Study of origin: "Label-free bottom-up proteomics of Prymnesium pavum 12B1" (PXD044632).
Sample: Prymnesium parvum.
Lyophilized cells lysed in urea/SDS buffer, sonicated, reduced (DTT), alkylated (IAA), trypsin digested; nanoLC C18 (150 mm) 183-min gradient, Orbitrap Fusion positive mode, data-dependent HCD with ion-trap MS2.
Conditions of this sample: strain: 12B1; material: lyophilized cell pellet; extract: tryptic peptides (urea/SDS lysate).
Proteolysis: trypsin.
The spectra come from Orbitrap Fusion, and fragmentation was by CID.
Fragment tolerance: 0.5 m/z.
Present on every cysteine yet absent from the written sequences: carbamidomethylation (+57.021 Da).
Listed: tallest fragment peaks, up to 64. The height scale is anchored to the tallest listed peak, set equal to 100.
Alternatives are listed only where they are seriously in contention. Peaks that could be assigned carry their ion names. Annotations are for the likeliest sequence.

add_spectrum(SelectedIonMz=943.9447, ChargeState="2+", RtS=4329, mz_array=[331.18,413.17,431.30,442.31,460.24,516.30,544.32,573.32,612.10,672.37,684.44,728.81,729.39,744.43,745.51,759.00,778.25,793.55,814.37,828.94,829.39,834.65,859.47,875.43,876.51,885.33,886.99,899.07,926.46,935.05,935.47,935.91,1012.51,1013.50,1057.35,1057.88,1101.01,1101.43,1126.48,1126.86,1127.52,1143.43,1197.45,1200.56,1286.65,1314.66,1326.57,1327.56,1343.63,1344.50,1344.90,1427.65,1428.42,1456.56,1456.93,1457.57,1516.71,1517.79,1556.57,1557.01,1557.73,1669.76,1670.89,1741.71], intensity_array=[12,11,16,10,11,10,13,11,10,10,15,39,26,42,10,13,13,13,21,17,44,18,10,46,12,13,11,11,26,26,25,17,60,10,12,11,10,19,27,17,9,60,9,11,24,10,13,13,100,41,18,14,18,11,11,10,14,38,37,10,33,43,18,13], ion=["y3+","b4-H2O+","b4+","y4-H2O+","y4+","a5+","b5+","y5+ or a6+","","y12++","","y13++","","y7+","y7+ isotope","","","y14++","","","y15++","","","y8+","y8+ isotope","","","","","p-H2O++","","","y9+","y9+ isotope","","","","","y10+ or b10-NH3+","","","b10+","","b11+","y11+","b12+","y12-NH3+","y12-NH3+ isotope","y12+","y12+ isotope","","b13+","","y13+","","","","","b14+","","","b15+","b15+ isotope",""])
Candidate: VMAEIGCNHMGNLEIAK, probability 0.99
Modifications: only the fixed ones
Calculated monoisotopic mass: 1885.8849 Da
Mass error: -5.3 ppm
Backbone bonds with an ion: 13 of 16
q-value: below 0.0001
From protein: PseI/NeuA/B-like domain-containing protein (AB1Y20_020291, A0AB34JWN8)
Species: Prymnesium parvum
Measured neutral mass: 1885.875 Da
Stretches of unproven order: V1-M2, C7-N8, A16-K17